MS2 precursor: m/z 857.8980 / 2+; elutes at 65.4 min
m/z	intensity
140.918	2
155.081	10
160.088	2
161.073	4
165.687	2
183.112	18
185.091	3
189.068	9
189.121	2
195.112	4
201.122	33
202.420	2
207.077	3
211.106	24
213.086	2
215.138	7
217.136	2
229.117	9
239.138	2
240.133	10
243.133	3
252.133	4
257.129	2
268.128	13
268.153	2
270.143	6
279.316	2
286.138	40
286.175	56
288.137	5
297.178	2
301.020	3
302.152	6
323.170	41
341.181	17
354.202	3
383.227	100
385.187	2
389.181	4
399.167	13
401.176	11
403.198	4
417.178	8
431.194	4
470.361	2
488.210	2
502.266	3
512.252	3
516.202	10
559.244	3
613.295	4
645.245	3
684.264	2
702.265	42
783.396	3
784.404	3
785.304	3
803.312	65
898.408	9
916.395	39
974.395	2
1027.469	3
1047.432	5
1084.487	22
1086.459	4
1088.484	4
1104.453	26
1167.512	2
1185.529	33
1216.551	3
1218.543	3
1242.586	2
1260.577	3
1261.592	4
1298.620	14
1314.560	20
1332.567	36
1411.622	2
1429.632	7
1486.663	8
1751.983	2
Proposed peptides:
1. EVGMLTGEDREDPPGL 0.99
Mods: none
Formula: C71H115N19O28S
Calculated mass: 1713.7880 Da
Cleavages seen: 11 of 15
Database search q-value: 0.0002
Taxon: Nitrospira moscoviensis
Fragment annotation: 155.081: PG internal, 161.073: GM-CO internal, 185.091: DP-CO internal, 189.068: GM internal, 189.121: y2, 195.112: PP internal, 201.122: a2, 211.106: b2-H2O, 213.086: DP internal, 215.138: LT internal, 229.117: b2, 252.133: PPG internal, 268.128: b3-H2O, 286.138: b3, 286.175: y3, 288.137: VGM internal, 302.152: GML internal, 383.227: y4, 389.181: a4, 399.167: b4-H2O, 401.176: EDR internal, 403.198: GMLT internal, 417.178: b4, 512.252: b5-H2O, 516.202: DRED internal, 613.295: b6-H2O, 783.396: y7, 784.404: y7+i, 1027.469: y9, 1084.487: y10, 1088.484: b10, 1167.512: y11-H2O, 1185.529: y11, 1298.620: y12, 1314.560: b12-H2O, 1332.567: b12, 1411.622: b13-H2O, 1429.632: b13, 1486.663: y14

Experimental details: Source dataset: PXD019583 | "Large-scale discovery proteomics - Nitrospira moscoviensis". Material from Nitrospira moscoviensis was analysed. Sample conditions: run type: fraction series; strain: M-1; genome: NZ_CP011801.1; material: cells; medium: NOB mineral salts medium with nitrite; setting: membrane bioreactor, steady state; extract: soluble protein fraction, high pH reversed-phase fractionated; fraction: high pH fraction 2. Enzyme used for proteolysis: trypsin. Instrument = Q Exactive.